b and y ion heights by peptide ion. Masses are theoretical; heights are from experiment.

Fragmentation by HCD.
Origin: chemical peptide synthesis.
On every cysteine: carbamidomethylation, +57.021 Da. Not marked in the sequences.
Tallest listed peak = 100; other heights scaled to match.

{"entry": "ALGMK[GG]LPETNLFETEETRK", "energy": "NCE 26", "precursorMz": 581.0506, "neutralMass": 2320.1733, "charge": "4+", "peaks": [[147.1128,3.0,"y1"],[185.1284,16.0,"b2"],[242.1499,6.0,"b3"],[364.7098,2.0,"b6²⁺"],[382.2009,2.0,"y6²⁺"],[520.2563,5.0,"y8²⁺"],[531.9300,34.0,"y13³⁺"],[569.6247,3.0,"y14³⁺"],[576.7984,7.0,"y9²⁺"],[615.3283,7.0,"b5"],[633.8199,6.0,"y10²⁺"],[650.3373,23.0,"y15³⁺"],[662.3468,2.0,"y5"],[684.3437,17.0,"y11²⁺"],[694.0175,10.0,"y16³⁺"],[713.0247,50.0,"y17³⁺"],[728.4124,13.0,"b6"],[748.8650,9.0,"y12²⁺"],[750.7194,4.0,"y18³⁺"],[763.3945,7.0,"y6"],[779.9003,3.0,"b13²⁺"],[797.3914,100.0,"y13²⁺"],[853.9334,23.0,"y14²⁺"],[892.4371,4.0,"y7"],[975.0024,3.0,"y15²⁺"],[1039.5055,5.0,"y8"]]}

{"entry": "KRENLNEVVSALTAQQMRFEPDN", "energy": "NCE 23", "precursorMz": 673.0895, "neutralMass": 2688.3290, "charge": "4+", "peaks": [[133.0608,41.4,"y1"],[248.0877,6.9,"y2"],[345.1405,100.0,"y3"],[442.7329,3.4,"b7²⁺"],[485.6036,6.9,"b13³⁺"],[492.2671,10.3,"b8²⁺"],[541.8013,13.8,"b9²⁺"],[585.3173,10.3,"b10²⁺"],[620.8359,31.0,"b11²⁺"],[677.3779,41.4,"b12²⁺"],[690.3688,27.6,"b18³⁺"],[727.9017,41.4,"b13²⁺"],[739.3917,17.2,"b19³⁺"],[763.4203,17.2,"b14²⁺"],[777.3526,3.4,"y6"],[782.4059,62.1,"b20³⁺"],[827.4496,13.8,"b15²⁺"],[853.0991,6.9,"b22³⁺"],[891.4789,10.3,"b16²⁺"],[908.3931,6.9,"y7"],[956.9991,6.9,"b17²⁺"],[1036.4517,6.9,"y8"],[1173.1051,3.4,"b20²⁺"]]}

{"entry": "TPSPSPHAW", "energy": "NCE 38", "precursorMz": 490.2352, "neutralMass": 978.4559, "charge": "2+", "peaks": [[199.1077,78.0,"b2"],[205.0972,41.0,"y1"],[276.1343,23.0,"y2"],[286.1397,18.0,"b3"],[347.6690,45.0,"y6²⁺"],[352.6718,11.0,"b7²⁺"],[383.1925,3.0,"b4"],[413.1932,47.0,"y3"],[439.7114,7.0,"y8²⁺"],[470.2245,9.0,"b5"],[510.2459,100.0,"y4"],[567.2773,5.0,"b6"],[597.2780,25.0,"y5"],[694.3307,63.0,"y6"],[704.3362,4.0,"b7"],[781.3628,49.0,"y7"],[878.4155,4.0,"y8"]]}

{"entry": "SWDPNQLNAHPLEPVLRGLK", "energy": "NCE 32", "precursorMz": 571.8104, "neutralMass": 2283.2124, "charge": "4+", "peaks": [[147.1128,8.0,"y1"],[260.1969,2.0,"y2"],[274.1186,93.0,"b2"],[317.2183,3.0,"y3"],[389.1456,33.0,"b3"],[391.7660,27.0,"y7²⁺"],[456.2873,3.0,"y8²⁺"],[473.3195,3.0,"y4"],[481.9525,4.0,"y13³⁺"],[512.8293,2.0,"y9²⁺"],[519.6472,2.0,"y14³⁺"],[561.3557,64.0,"y10²⁺"],[586.4035,7.0,"y5"],[600.3477,2.0,"y16³⁺"],[629.8851,16.0,"y11²⁺"],[632.6987,100.0,"y17³⁺"],[671.0410,20.0,"y18³⁺"],[685.4719,3.0,"y6"],[722.4252,36.0,"y13²⁺"],[778.9672,58.0,"y14²⁺"],[782.5247,71.0,"y7"],[842.9965,36.0,"y15²⁺"],[900.0179,53.0,"y16²⁺"],[911.5673,23.0,"y8"],[948.5443,2.0,"y17²⁺"],[1024.6514,8.0,"y9"],[1121.7041,52.0,"y10"]]}

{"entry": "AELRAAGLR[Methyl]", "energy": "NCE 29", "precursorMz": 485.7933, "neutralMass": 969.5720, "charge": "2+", "peaks": [[189.1346,15.0,"y1"],[201.0870,7.0,"b2"],[359.2401,4.0,"y3"],[385.7534,100.0,"y7²⁺"],[430.2773,5.0,"y4"],[470.2722,4.0,"b4"],[501.3144,12.0,"y5"],[612.3464,1.0,"b6"],[669.3679,5.0,"b7"],[782.4519,12.0,"b8"]]}

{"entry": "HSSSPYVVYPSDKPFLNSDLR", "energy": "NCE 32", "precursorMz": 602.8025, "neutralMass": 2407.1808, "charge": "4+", "peaks": [[175.1190,7.8,"y1"],[225.0982,3.9,"b2"],[248.6112,5.9,"b5²⁺"],[288.2030,51.0,"y2"],[330.1428,7.8,"b6²⁺"],[379.6770,13.7,"b7²⁺"],[399.1623,13.7,"b4"],[429.2112,11.8,"b8²⁺"],[431.2262,15.7,"y11³⁺"],[463.5771,23.5,"y12³⁺"],[481.2587,5.9,"y8²⁺"],[490.2620,3.9,"y4"],[496.2150,3.9,"b5"],[545.3062,7.8,"y9²⁺"],[559.2693,3.9,"b10²⁺"],[602.8196,47.1,"y10²⁺"],[604.3049,13.7,"y5"],[646.3357,17.7,"y11²⁺"],[659.2784,52.9,"b6"],[669.3267,2.0,"b18³⁺"],[694.8621,100.0,"y12²⁺"],[717.3890,9.8,"y6"],[758.3468,58.8,"b7"],[776.3937,31.4,"y13²⁺"],[825.9279,5.9,"y14²⁺"],[857.4152,39.2,"b8"],[864.4574,7.8,"y7"],[875.4622,2.0,"y15²⁺"],[961.5101,68.6,"y8"],[1020.4785,3.9,"b9"],[1089.6051,3.9,"y9"],[1388.7168,2.0,"y12"]]}